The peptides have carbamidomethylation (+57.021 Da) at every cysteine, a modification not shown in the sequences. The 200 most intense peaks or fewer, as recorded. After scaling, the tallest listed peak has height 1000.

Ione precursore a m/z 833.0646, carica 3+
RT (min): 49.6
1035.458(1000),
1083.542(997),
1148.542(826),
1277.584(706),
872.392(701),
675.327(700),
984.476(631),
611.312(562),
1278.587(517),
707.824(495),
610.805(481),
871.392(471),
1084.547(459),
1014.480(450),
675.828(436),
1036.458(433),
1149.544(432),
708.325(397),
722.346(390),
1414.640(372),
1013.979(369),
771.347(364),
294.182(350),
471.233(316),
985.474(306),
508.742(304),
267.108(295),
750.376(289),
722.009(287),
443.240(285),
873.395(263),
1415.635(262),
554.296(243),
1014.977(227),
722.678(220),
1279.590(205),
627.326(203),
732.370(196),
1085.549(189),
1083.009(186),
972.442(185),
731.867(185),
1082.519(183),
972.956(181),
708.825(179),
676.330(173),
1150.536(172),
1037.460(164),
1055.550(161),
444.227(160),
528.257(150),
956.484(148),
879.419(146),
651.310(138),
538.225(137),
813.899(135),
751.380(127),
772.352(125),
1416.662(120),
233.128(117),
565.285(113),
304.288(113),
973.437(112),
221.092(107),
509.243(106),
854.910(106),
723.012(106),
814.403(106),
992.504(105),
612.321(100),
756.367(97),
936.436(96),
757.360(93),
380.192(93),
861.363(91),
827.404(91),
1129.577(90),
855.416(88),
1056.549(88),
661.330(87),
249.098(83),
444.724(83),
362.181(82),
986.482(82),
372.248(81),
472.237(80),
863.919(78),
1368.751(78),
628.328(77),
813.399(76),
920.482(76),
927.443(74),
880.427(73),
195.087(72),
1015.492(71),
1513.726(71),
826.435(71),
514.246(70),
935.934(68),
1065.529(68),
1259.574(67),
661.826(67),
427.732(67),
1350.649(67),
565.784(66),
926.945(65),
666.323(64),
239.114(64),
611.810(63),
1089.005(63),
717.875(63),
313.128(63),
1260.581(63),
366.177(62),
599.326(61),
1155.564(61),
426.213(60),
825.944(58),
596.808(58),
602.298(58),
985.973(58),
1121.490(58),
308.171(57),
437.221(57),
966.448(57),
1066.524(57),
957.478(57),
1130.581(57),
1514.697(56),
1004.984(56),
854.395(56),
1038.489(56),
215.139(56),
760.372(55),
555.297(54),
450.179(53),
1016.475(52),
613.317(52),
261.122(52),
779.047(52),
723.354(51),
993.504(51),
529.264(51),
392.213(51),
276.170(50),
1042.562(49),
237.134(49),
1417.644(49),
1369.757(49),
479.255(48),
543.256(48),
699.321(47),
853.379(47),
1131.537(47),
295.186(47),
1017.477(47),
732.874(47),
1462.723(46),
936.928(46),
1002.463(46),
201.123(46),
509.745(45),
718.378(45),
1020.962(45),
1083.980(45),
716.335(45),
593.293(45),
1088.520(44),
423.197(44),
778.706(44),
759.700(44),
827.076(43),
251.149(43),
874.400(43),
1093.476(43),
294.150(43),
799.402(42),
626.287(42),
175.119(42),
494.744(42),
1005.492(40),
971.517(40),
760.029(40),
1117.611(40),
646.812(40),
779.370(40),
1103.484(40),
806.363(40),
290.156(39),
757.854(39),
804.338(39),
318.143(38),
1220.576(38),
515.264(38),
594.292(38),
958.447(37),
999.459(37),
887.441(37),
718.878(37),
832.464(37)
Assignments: y2 at 294.182 | y4 at 554.296 | y5 at 611.312 | y6 at 771.347 | y7 at 872.392 | y8 at 1035.458 | y9 at 1148.542 | y10 at 1277.584 | y11 at 1414.640 | y11++ at 707.824 | y12 at 1513.726 | y12++ at 757.360 | y13++ at 813.899 | y15++ at 935.934 | y17++ at 1013.979 | y18++ at 1082.519 | y18+++ at 722.009 | y19+++ at 759.700 | y20+++ at 778.706 | b2 at 221.092 | b4 at 471.233 | b5 at 528.257 | b6 at 627.326 | b7 at 756.367 | b8 at 871.392 | b9 at 984.476 | b10 at 1083.542 | b11++ at 610.805 | b12++ at 675.327 | b13 at 1462.723 | b13++ at 731.867 | b14++ at 813.399 | b15++ at 863.919 | b17++ at 972.442 | y2-H2O at 276.170 | y10-H2O at 1259.574 | y17-H2O++ at 1004.984 | b8-H2O at 853.379 | b10-H2O at 1065.529 | b12-H2O++ at 666.323 | b15-H2O++ at 854.910 | a4 at 443.240 | a6 at 599.326 | a9 at 956.484 | a10 at 1055.550 | int. HG at 195.087 | int. PY-CO at 233.128 | int. VH at 237.134 | int. HE-CO at 239.114 | int. HE-H2O at 249.098 | int. IH at 251.149 | int. PY at 261.122 | int. HE at 267.108 | int. GIH at 308.171 | int. GPY at 318.143 | int. HEI-H2O at 362.181 | int. VHE at 366.177 | int. HEI at 380.192 | int. HGVE at 423.197 | int. HEIY at 543.256 | y2 isotope at 295.186 | b4 isotope at 472.237 | b5 isotope at 529.264 | y4 isotope at 555.297 | y5 isotope at 612.321 | b6 isotope at 628.328 | b12++ isotope at 675.828 | b12++ 2nd isotope at 676.330 | y11++ isotope at 708.325 | y11++ 2nd isotope at 708.825 | y18+++ isotope at 722.346 | y18+++ 2nd isotope at 722.678 | y18+++ 3rd isotope at 723.012 | b13++ isotope at 732.370 | b13++ 2nd isotope at 732.874 | y19+++ isotope at 760.029 | y6 isotope at 772.352 | y20+++ isotope at 779.047 | y13++ isotope at 814.403 | b15-H2O++ isotope at 855.416 | y7 isotope at 873.395 | y7 2nd isotope at 874.400 | y15++ isotope at 936.436 | b9 isotope at 985.474 | b9 2nd isotope at 986.482 | y17-H2O++ isotope at 1005.492 | y17++ isotope at 1014.480 | y17++ 2nd isotope at 1014.977 | y8 isotope at 1036.458 | y8 2nd isotope at 1037.460 | a10 isotope at 1056.549 | b10-H2O isotope at 1066.524 | b10 isotope at 1084.547 | b10 2nd isotope at 1085.549 | y9 isotope at 1149.544 | y10-H2O isotope at 1260.581 | y10 isotope at 1278.587 | y10 2nd isotope at 1279.590 | y11 isotope at 1415.635
Plausible peptides:
1) YGIHGVEDLVHEIYTCGPYFK 0.99
Error: -2.6 ppm | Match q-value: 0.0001 | Source protein: Ribosomal protein RPL7 (TGGT1_314810, A0A125YUF5) | Location: 190-210 | Taxon: Toxoplasma gondii | Neutral mass: 2496.172 Da | Stretches of unproven order: P18-Y19, F20-K21

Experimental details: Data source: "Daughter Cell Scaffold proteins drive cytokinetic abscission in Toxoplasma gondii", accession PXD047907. Taxon: Toxoplasma gondii GT1. Tachyzoite lysates immunoprecipitated with anti-HA (Protein A beads); inputs urea/trypsin digested, IPs digested with iST kit (Trypsin/LysC); nanoLC C18 90 min gradient on Q Exactive HF, DDA top20 HCD. Recorded for this sample: material: tachyzoites. The enzyme used for digestion was trypsin.